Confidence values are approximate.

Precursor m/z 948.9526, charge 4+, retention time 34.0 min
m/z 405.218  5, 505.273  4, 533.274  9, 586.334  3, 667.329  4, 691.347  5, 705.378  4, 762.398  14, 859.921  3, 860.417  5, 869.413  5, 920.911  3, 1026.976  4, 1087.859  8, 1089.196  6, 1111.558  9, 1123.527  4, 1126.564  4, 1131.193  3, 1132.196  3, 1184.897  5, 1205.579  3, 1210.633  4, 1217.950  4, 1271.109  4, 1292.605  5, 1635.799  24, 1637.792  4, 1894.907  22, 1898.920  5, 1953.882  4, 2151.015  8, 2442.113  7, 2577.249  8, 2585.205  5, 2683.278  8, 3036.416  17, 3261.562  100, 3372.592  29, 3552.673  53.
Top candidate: AAVYQPQPHPQPPPYGHC(cam)VTDSGVVYSVGM(ox)Q(-nh3)WLK
Estimated confidence: 20%
Other candidates: AAVYQPQPHPQPPPYGHC(cam)VTDSGVVYSVGMQ(-nh3)W(ox)LK (5%)
The peaks do not settle the modification site.
Annotated peaks for the first candidate:
* 405.22 = b4
* 533.27 = b5
* 1292.61 = b24^2
* 2683.28 = b25

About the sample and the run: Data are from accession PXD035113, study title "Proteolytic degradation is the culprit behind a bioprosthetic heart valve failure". Taxonomy: Homo sapiens. The study asks which factors drive structural valve deterioration of bioprosthetic heart valves fixed with ethylene glycol diglycidyl ether (EGDE) instead of glutaraldehyde. Proteomes of EGDE-treated bioprosthetic valves explanted because of structural valve deterioration were compared with native aortic valves excised for calcific aortic valve disease. The proteins underwent trypsin digestion. The mass spectrometer was maXis.